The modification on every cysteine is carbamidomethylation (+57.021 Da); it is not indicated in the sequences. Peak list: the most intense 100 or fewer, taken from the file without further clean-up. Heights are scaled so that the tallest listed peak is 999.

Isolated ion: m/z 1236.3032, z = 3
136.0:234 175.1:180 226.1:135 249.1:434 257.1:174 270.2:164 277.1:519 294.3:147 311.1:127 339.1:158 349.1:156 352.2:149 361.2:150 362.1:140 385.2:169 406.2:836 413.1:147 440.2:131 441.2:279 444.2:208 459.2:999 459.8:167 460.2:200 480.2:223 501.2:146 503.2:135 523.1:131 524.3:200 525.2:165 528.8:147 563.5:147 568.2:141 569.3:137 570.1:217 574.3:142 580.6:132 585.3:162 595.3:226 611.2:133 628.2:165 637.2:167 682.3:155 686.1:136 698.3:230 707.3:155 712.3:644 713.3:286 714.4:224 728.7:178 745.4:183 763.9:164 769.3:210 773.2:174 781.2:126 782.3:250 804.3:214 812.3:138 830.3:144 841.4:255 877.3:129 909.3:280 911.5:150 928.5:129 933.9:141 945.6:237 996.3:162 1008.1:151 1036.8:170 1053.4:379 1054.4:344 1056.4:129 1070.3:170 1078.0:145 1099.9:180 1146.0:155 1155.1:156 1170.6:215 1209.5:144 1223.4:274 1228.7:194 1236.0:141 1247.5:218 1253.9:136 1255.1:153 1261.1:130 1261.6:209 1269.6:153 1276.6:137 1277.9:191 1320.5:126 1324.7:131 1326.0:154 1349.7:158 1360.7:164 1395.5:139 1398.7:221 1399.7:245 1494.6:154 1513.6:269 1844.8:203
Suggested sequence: YIEYIETPEGPGLLLRPVTEFHVPDEPGVPSQK, probability 0.90
Mods: none
Calculated monoisotopic mass: 3705.8930 Da
Error: -1.4 ppm
Explained intensity: 28%
Bonds covered: 9 of 32
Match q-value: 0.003
Taxon: Trichodesmium erythraeum
Neutral mass: 3705.888 Da
Order not shown by the fragments: Y1-I2, Y4-I5, E6-T7, P8-F21, H22-V23, P24-D25, P27-V29, P30-K33
Ions assigned: 136.0 -> Y immonium, 249.1 -> a2, 257.1 -> y2-H2O, 277.1 -> b2, 406.2 -> b3, 441.2 -> y4-H2O, 459.2 -> y4, 682.3 -> b5, 712.3 -> y7, 713.3 -> y7 isotope, 841.4 -> y8, 1053.4 -> y10, 1209.5 -> b21++, 1349.7 -> b12 or y25++, 1398.7 -> y26++

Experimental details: The sample was sourced from Trichodesmium erythraeum IMS101. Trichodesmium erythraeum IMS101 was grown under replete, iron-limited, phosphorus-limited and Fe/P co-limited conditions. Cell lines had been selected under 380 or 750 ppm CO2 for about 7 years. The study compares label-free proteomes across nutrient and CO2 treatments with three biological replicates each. The sample: strain: IMS101. Cleavage enzyme: trypsin. Instrument used: Orbitrap Fusion. Low-resolution MS/MS; allow 0.5 m/z on fragment masses.